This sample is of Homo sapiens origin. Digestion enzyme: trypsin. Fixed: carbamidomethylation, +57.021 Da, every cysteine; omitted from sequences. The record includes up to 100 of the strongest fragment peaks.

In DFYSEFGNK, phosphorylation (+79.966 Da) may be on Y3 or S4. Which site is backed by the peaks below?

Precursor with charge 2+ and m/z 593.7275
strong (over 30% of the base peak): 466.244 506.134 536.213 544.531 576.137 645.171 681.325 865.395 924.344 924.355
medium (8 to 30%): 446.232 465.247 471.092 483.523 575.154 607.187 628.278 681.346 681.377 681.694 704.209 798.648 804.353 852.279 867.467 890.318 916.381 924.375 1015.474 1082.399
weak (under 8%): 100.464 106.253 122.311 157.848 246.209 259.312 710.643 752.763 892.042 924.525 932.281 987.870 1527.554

The modified site is Y3, giving DFY[Phospho]SEFGNK. The ions b3 at 506.134 and y6 at 681.325 fit Y3 and not S4.

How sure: 0.99
Annotation:
mz,ion
465.247,y4
506.134,b3
536.213,y8++
575.154,b4-H2O
681.325,y6
924.355,y7